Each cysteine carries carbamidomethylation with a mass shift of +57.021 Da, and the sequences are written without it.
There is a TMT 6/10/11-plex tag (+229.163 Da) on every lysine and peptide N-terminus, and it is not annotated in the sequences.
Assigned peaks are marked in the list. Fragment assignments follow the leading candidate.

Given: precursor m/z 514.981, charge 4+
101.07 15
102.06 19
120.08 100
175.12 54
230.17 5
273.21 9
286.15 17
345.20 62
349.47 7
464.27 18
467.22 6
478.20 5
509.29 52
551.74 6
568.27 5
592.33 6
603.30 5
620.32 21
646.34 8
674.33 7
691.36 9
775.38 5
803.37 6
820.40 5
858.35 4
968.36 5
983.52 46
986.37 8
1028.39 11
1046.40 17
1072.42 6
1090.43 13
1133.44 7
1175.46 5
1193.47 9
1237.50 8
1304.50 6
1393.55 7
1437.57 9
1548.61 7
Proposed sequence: unknown

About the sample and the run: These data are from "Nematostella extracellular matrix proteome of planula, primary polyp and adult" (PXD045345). The sample material stems from Nematostella vectensis. Recorded for this sample: material: decellularized mesoglea (extracellular matrix). Protein digestion was performed with trypsin. Analysis was carried out on Q Exactive.